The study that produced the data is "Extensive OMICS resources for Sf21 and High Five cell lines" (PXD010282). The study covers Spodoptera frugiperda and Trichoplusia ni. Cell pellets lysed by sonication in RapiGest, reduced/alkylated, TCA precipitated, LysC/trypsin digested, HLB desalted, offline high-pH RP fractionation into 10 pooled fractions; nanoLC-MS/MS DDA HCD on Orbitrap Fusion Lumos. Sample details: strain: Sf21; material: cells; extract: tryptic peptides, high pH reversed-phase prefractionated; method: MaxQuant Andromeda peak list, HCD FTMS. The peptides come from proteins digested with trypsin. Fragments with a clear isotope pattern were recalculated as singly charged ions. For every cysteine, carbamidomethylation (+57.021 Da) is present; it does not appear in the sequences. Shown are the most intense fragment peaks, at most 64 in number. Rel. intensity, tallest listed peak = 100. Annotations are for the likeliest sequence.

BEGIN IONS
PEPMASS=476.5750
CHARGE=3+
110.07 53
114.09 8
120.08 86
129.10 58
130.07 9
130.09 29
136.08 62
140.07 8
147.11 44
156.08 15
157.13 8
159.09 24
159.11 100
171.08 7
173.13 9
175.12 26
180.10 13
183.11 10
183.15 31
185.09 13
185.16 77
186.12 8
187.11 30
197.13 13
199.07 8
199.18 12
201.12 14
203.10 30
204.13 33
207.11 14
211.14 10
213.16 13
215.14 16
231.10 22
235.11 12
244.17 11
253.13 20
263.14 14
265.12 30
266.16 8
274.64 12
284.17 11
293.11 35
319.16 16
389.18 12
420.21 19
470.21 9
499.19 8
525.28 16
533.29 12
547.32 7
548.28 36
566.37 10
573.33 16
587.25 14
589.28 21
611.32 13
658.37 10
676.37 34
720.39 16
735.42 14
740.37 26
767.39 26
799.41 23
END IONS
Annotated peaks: 147.11: y(1) +K, 284.17: y(2) +H, 589.28: y(5) +SAM[Oxidation], 799.41: y(7) +PI, 129.10: y(1)-H2O, 130.09: y(1)-NH3, 266.16: y(2)-H2O, 525.28: y(5)-CH4SO, 735.42: y(7)-CH4SO, 199.07: b(2)-NH3, 499.19: b(5)-NH3, 110.07: imm(H), 159.09: imm(W)
Putative peptide: QSGGWLPISAM[Oxidation]HK
Est. probability: 90%
Mods: oxidation on M11
Elemental formula: C63H98N18O18S
Theoretical neutral mass: 1426.7027 Da
Precursor mass error: +0.3 ppm
Species: Spodoptera frugiperda
Neutral mass: 1426.703 Da